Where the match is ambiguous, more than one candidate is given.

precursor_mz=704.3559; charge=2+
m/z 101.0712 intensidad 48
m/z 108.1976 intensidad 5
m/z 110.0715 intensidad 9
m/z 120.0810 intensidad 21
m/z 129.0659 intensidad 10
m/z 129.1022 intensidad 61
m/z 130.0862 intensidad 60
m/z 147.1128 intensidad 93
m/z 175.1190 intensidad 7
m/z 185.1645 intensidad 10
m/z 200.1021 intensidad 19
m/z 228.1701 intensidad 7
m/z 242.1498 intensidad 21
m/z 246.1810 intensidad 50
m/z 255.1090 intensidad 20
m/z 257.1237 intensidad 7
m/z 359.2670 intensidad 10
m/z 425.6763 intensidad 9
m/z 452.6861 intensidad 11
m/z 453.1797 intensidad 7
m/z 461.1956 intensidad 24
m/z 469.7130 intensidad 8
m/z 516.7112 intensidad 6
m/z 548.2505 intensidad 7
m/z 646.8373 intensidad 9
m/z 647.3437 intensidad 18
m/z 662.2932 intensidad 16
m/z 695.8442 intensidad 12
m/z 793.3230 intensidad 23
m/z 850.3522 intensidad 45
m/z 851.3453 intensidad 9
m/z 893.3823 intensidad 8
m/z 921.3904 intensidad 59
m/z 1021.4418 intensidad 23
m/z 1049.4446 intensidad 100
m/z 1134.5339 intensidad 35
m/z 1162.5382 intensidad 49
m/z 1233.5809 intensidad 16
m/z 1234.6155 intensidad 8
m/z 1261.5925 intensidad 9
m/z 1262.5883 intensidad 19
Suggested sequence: DRFENMGAQLVK
Estimated confidence: almost certain, 99%
Also possible: none found
Theoretical neutral mass: 1406.6976 Da; Error: -0.3 ppm; Matched intensity: 85%; Cleavages seen: 9 of 11; Residues the ladder does not order: R2-E4
Fragment ions:
mz,ion
147.1128,y1
246.1810,y2
359.2670,y3
646.8373,y11++
548.2505,b4
662.2932,b5
793.3230,b6
850.3522,b7
425.6763,b7++
921.3904,b8
461.1956,b8++
1049.4446,b9
1162.5382,b10
1261.5925,b11
129.1022,y1-H2O
130.0862,y1-NH3
228.1701,y2-H2O
255.1090,b2-NH3
452.6861,b8-NH3++
516.7112,b9-NH3++
1134.5339,a10
695.8442,precursor-NH3++
129.0659,int. GA
200.1021,int. AQ
242.1498,int. QL
257.1237,int. GAQ
101.0712,Imm-Q
120.0810,Imm-F

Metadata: Proteolytic enzyme: trypsin. Recorded on Q Exactive.